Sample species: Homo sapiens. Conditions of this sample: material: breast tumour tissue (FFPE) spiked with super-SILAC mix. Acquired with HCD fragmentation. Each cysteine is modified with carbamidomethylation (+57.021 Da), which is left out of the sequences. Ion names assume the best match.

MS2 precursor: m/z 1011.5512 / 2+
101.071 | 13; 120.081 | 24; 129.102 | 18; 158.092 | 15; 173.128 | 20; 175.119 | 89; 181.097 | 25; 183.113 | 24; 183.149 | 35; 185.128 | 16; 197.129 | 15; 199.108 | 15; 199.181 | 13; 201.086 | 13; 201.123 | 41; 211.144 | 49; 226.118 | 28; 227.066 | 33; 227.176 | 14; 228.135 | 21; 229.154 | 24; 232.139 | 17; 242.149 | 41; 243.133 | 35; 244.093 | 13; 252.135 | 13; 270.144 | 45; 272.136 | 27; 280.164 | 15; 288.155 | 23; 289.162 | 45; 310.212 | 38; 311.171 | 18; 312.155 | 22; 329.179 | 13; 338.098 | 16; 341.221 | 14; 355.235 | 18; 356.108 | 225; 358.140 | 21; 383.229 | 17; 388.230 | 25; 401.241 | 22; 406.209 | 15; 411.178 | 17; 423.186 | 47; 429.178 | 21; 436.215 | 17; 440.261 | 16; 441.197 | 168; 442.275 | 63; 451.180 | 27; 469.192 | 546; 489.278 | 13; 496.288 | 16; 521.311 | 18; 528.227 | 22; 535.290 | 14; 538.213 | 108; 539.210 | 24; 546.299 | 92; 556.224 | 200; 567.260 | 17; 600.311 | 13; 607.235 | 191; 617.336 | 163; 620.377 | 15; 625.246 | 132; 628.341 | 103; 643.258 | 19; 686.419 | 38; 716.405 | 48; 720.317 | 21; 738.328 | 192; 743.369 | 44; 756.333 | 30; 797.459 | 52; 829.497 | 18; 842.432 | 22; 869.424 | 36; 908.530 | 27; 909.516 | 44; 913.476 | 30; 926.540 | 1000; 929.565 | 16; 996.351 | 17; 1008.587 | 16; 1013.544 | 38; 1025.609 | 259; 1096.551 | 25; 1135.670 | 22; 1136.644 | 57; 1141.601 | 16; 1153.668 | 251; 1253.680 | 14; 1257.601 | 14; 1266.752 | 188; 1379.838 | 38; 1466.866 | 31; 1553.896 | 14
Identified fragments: 175.119 -> y1; 289.162 -> y2; 388.230 -> y3; 489.278 -> y4; 546.299 -> y5; 617.336 -> y6; 716.405 -> y7; 926.540 -> y9; 1025.609 -> y10; 1153.668 -> y11; 1266.752 -> y12; 1379.838 -> y13; 1466.866 -> y14; 1553.896 -> y15; 227.066 -> b2; 356.108 -> b3; 469.192 -> b4; 556.224 -> b5; 643.258 -> b6; 756.333 -> b7; 869.424 -> b8; 1096.551 -> b10; 158.092 -> y1-NH3; 272.136 -> y2-NH3; 600.311 -> y6-NH3; 908.530 -> y9-H2O; 909.516 -> y9-NH3; 1008.587 -> y10-NH3; 1136.644 -> y11-NH3; 338.098 -> b3-H2O; 451.180 -> b4-H2O; 538.213 -> b5-H2O; 625.246 -> b6-H2O; 738.328 -> b7-H2O; 441.197 -> a4; 528.227 -> a5; 173.128 -> internal LS-CO; 183.113 -> internal LS-H2O; 183.149 -> internal PL-CO; 197.129 -> internal VP; 199.181 -> internal LL-CO; 201.123 -> internal LS; 211.144 -> internal PL; 227.176 -> internal LL; 228.135 -> internal QV; 242.149 -> internal LQ; 243.133 -> internal EL; 270.144 -> internal LSS-H2O; 288.155 -> internal LSS; 310.212 -> internal VPL; 329.179 -> internal VAGT; 341.221 -> internal LQV; 355.235 -> internal LLQ; 401.241 -> internal LSSL; 101.071 -> Imm-Q
Peptide matches:
#1 (-17.03)-QDELSSLLQVPLVAGTVNR: firm, 99%
Mods: cyclisation to pyroglutamate on the N-terminus
Chemical formula: C88H148N24O30
Calculated monoisotopic mass: 2021.0793 Da
Precursor mass error: +4.2 ppm
Share of listed intensity explained: 79%
Cleavages seen: 16 of 18
From protein: Eukaryotic translation initiation factor 6 (EIF6, P56537)
Residues: 170-188
Organism: Homo sapiens
Order not shown by the fragments: Q1-D2, P11-L12